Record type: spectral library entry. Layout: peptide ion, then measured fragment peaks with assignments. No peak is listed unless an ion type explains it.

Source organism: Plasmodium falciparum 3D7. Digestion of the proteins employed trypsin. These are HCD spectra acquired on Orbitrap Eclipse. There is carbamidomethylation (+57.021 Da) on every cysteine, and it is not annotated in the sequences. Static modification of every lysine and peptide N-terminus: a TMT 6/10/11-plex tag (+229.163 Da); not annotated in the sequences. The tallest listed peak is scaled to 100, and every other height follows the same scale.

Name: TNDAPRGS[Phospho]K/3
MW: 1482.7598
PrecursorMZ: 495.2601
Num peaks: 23
230.171 45 cleaved tag
251.663 1 y3-H3PO4++
303.224 3 a1+
325.199 3 internal APR
331.219 7 b1+
376.277 10 y1+
378.241 5 y5-H3PO4++
413.760 40 y6-H3PO4++
417.267 2 a2+
442.744 4 b6++
445.262 15 b2+
445.298 6 y2-H3PO4+
462.603 25 precursor-H3PO4+++
462.749 3 y6++
471.255 2 b7++
502.320 20 y3-H3PO4+
505.766 5 b8-H3PO4++
506.267 6 b8-H3PO4++ isotope
528.295 2 y8-H3PO4++
542.279 2 b3-H2O+
560.289 100 b3+
603.332 2 a4+
631.327 19 b4+
Match probability: 0.99

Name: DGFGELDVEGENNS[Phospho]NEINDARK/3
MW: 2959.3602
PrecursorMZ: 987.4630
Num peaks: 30
120.081 5 imm F
230.170 100 cleaved tag
302.211 28 y3++
345.197 30 b1+
374.224 5 a2+
376.276 37 y1+
402.219 18 b2+
415.182 4 internal GELD
473.288 4 y6++
473.789 4 y6++ isotope
515.350 4 y2-NH3+
521.292 17 a3+
549.287 15 b3+
586.388 11 y3-NH3+
594.830 3 y8++
603.414 26 y3+
606.309 13 b4+
701.414 5 y4-NH3+
707.356 13 a5+
735.351 35 b5+
815.457 7 y5-NH3+
820.440 3 a6+
832.484 4 y5+
848.435 8 b6+
945.452 4 b7-H2O+
945.568 3 y6+
946.571 4 y6+ isotope
963.461 46 b7+
1062.531 7 b8+
1191.571 5 b9+
Match probability: 0.99

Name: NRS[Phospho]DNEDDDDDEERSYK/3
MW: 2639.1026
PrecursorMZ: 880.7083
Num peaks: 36
136.076 3 imm Y
230.170 100 cleaved tag
231.061 3 internal DD
316.218 4 a1+
342.685 3 b4-H3PO4++
344.213 17 b1+
376.276 41 y1+
391.740 10 y4++
447.256 3 y5-H2O++
456.261 20 y5++
483.287 4 b2-NH3+
500.314 10 b2+
511.775 3 y6-H2O++
520.782 21 y6++
539.339 17 y2+
569.336 4 b3-H3PO4+
578.296 16 y7++
626.371 24 y3+
635.809 11 y8++
636.768 3 b9-H3PO4++
684.362 8 b4-H3PO4+
693.322 8 y9++
694.281 3 b10-H3PO4++
750.835 5 y10++
751.795 3 b11-H3PO4++
848.048 14 precursor-H3PO4+++
894.486 3 y5-NH3+
927.446 3 b6-H3PO4+
1021.913 3 y15-H3PO4++
1040.556 4 y6+
1042.472 7 b7-H3PO4+
1155.582 3 y7+
1157.497 10 b8-H3PO4+
1272.524 7 b9-H3PO4+
1387.554 5 b10-H3PO4+
1502.575 5 b11-H3PO4+
Match probability: 0.99

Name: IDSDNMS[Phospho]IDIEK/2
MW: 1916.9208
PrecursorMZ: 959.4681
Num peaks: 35
230.170 100 cleaved tag
315.259 15 a1+
343.254 13 b1+
376.276 32 y1+
458.281 29 b2+
487.308 2 y2-H2O+
505.319 15 y2+
517.319 2 a3+
527.303 3 b3-H2O+
545.313 3 b3+
618.403 25 y3+
642.330 8 b4-H2O+
660.341 22 b4+
687.318 3 y9++
733.430 10 y4+
746.388 3 a5+
756.372 3 b5-H2O+
774.384 10 b5+
846.514 4 y5+
877.429 4 a6+
887.414 2 b6-H2O+
905.424 5 b6+
910.479 24 precursor-H3PO4++
915.535 3 y6-H3PO4+
974.445 9 b7-H3PO4+
1046.575 2 y7-H3PO4+
1087.528 3 b8-H3PO4+
1160.619 5 y8-H3PO4+
1202.556 16 b9-H3PO4+
1275.644 1 y9-H3PO4+
1315.641 3 b10-H3PO4+
1362.676 5 y10-H3PO4+
1373.629 2 y9+
1444.682 3 b11-H3PO4+
1477.703 3 y11-H3PO4+
Match probability: 0.99